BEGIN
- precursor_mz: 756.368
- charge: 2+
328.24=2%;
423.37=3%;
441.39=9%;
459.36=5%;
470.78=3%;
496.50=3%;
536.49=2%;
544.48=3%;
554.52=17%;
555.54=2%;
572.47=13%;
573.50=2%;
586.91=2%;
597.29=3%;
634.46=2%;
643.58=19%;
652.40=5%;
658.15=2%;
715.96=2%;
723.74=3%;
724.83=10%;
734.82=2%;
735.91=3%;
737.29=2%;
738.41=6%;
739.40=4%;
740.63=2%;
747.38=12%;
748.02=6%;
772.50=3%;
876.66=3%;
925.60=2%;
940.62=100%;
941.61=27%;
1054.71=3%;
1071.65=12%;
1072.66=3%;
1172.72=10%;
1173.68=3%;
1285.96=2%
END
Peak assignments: b4-H2O (423.37), b4 (441.39), y9^2 (536.49), a5 (544.48), b5-H2O (554.52), b5-H2O isotope (555.54), b5 (572.47), b5 isotope (573.50), y10^2 (586.91), y11^2 (643.58), precursor-H2O^2 (747.38), y6 (772.50), y8 (940.62), y8 isotope (941.61), y9-NH3 (1054.71), y9 (1071.65), y9 isotope (1072.66), y10 (1172.72), y10 isotope (1173.68)
Suggested sequence: LILTMPASM(+15.99)SM(+15.99)ER (highly likely, 90%)
Molecular formula: C62H110N16O21S3; Calculated mass: 1510.7194 Da; Explained intensity: 78%; Bond coverage: 5 of 12; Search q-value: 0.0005; Neutral mass: 1510.721 Da

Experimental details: Sample: Selaginella moellendorffii. Recorded for this sample: run type: fraction series; material: green tissue; extract: native protein extract, size exclusion chromatography; fraction: SEC fraction 23. Protease: trypsin. Mass spectrometer: Orbitrap Fusion Lumos. MS2 resolution: low (0.5 m/z tolerance).